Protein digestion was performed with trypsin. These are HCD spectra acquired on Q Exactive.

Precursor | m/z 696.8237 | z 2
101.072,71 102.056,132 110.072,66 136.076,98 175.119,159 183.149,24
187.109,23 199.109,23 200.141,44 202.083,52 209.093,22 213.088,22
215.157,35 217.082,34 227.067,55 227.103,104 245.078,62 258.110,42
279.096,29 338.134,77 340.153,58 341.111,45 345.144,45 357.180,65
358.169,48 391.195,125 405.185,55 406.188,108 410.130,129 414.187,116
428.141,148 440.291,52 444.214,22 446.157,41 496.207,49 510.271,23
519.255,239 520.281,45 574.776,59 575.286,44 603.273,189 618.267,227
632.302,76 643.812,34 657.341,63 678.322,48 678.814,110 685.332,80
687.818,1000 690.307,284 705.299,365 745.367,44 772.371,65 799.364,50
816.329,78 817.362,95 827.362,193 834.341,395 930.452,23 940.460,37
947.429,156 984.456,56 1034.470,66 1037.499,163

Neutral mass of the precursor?
1391.633 Da, calculated as (m/z − 1.00728) × 2.

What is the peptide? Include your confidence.
EPEPLHSPDSER
ID confidence: firm, 99%

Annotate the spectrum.
- precursor-H2O++, 687.818
- y6, 690.307
- y9++, 519.255
- y7, 827.362
- y5, 603.273
- y9, 1037.499
- y1, 175.119
- a1, 102.056
- y3, 391.195
- y7++, 414.187
- b2, 227.103
- b6-H2O, 685.332
- b3-H2O, 338.134
- y11++, 632.302
- Imm-H, 110.072
- b7-H2O, 772.371
- y10-H2O++, 574.776
- y7-H2O++, 405.185
- SE internal, 217.082
- a2, 199.109
- b8++, 444.214
- PD internal, 213.088
- b2-H2O, 209.093

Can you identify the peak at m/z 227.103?
What appears at m/z 227.103 is b2, namely the first 2 residues (EP), charge 1+.

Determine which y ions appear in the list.
y1, y3, y5, y6, y7, y9 and y11.